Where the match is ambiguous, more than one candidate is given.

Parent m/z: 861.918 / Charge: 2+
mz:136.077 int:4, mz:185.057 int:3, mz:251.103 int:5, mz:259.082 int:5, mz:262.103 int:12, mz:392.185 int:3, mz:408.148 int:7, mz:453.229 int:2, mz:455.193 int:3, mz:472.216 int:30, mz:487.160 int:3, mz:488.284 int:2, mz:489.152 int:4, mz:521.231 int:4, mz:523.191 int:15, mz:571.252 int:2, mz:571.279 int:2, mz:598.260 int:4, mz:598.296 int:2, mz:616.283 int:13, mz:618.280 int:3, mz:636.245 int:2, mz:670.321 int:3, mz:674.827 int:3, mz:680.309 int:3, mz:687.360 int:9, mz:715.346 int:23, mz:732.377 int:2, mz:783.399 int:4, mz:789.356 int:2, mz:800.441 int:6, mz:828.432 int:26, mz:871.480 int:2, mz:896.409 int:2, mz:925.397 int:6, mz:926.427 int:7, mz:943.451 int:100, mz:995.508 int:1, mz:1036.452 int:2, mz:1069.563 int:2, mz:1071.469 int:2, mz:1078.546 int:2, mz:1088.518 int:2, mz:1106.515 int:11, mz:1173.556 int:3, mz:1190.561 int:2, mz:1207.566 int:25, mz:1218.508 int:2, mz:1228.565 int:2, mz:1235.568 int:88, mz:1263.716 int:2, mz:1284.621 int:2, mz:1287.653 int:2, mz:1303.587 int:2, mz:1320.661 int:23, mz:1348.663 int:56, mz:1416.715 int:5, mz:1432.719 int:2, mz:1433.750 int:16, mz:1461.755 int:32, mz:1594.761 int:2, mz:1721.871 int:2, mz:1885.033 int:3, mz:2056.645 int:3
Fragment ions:
mz,ion
136.077,Y immonium
262.103,y2
392.185,internal IDY
408.148,internal DYE
455.193,b4-NH3
472.216,b4
488.284,y4
521.231,internal IDYE
598.260,b6-H2O
616.283,b6
618.280,b11 2+
674.827,b12 2+
687.360,a7
715.346,b7
800.441,a8
828.432,b8
926.427,b9-NH3
943.451,b9
1088.518,b10-H2O
1106.515,b10
1207.566,a11
1218.508,b11-NH3
1235.568,b11
1320.661,a12
1348.663,b12
1433.750,a13
1461.755,b13
What it could be:
- RAEDGSVIDYELIDQ (confidence 0.99)
Modified residues: none; Calculated mass: 1721.8108 Da; Share of listed intensity explained: 83%; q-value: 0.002; Observed mass: 1721.821 Da; Residues whose order the peaks leave open: R1-D4, G5-S6, D14-Q15

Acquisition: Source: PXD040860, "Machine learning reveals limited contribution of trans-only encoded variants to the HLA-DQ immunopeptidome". Taxon: Homo sapiens. Sample details: run type: fraction series; strain: IHW09063; material: HLA-homozygous B lymphoblastoid cells; medium: RPMI with 15% fetal bovine serum and sodium pyruvate; extract: HLA-DQ-bound peptides (SPVL3 antibody affinity eluate); fraction: RP-HPLC fraction 22. Peptides analyzed as is, no protease digest. Tandem mass spectra were obtained on TripleTOF 5600.